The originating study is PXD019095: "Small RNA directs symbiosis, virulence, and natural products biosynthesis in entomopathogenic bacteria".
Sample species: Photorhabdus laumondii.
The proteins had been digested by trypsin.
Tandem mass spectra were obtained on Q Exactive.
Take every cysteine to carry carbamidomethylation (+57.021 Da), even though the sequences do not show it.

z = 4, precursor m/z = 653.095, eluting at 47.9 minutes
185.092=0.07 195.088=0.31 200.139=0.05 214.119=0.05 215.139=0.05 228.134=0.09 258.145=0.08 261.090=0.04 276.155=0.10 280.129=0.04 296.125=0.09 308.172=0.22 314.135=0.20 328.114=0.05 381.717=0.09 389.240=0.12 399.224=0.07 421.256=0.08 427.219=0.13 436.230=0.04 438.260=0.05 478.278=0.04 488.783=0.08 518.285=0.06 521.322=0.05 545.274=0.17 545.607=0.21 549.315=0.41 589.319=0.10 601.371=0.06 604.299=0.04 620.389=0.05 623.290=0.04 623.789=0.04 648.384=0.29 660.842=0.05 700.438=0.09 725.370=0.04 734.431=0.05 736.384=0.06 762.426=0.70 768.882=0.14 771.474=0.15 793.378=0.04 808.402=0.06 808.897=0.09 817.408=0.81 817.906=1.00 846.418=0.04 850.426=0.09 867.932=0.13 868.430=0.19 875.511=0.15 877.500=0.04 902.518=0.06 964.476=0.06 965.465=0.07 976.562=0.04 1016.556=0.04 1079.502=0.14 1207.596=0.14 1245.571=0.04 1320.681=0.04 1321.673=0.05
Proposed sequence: GHIIGAVNLTPSEIKDNNFAELEK, probability 99%
Monoisotopic mass: 2608.3497 Da
Backbone bonds with an ion: 21 of 23
Protein: Rhodanese-like domain-containing protein (GPY51_07210, A0A6L9JII8)
Location: 69-92
Precursor neutral mass: 2608.351 Da
Residues whose order the peaks leave open: G1-H2, E23-K24
Explained peaks: int. PS (185.092) | b2 (195.088) | int. NL-CO (200.139) | int. VN (214.119) | int. LT (215.139) | int. NL (228.134) | y2-H2O (258.145) | y2 (276.155) | int. PSE-H2O (296.125) | b3 (308.172) | int. PSE (314.135) | b8++ (381.717) | y3 (389.240) | int. LTPS (399.224) | b4 (421.256) | int. PSEI (427.219) | b9++ (438.260) | b5 (478.278) | b10++ (488.783) | y4 (518.285) | a6 (521.322) | y14+++ (545.274) | y14+++ isotope (545.607) | b6 (549.315) | y5 (589.319) | y10++ (604.299) | a7 (620.389) | b7 (648.384) | y11++ (660.842) | y12++ (725.370) | a8 (734.431) | y6 (736.384) | b8 (762.426) | y13++ (768.882) | y14-H2O++ (808.402) | y14-NH3++ (808.897) | y14++ (817.408) | y14++ isotope (817.906) | y7 (850.426) | y15++ (867.932) | y15++ isotope (868.430) | b9 (875.511) | y8 (964.476) | b10 (976.562) | y9 (1079.502) | y10 (1207.596) | y11 (1320.681) | y11 isotope (1321.673)